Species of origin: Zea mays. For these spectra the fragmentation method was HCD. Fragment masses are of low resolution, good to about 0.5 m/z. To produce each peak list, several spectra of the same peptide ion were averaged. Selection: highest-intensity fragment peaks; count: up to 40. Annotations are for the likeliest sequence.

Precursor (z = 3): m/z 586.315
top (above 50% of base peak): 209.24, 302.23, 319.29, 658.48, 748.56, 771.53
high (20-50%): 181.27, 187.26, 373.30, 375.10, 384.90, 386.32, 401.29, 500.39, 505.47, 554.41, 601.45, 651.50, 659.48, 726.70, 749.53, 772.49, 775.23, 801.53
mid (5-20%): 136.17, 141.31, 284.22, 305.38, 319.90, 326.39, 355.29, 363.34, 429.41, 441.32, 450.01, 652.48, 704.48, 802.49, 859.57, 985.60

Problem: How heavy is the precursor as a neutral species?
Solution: 1755.923 Da [(m/z − 1.00728) × 3].

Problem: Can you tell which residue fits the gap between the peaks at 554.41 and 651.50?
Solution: Subtraction gives 97.09, which matches the residue mass of proline (P) (97.05).

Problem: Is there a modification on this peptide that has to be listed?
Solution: No, none.

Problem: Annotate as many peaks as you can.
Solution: 386.32: y4, 554.41: y6, 651.50: y7, 326.39: y7^2+, 748.56: y8, 375.10: y8^2+, 726.70: y14^2+, 775.23: y15^2+, 209.24: b2, 500.39: b5, 319.29: b6^2+, 384.90: b7^2+, 441.32: b8^2+, 505.47: b9^2+, 859.57: y9-17, 181.27: a2, 652.48: y7 isotope, 749.53: y8 isotope

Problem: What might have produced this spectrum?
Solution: HAPPPHMLQPPPAPAAK, 0.99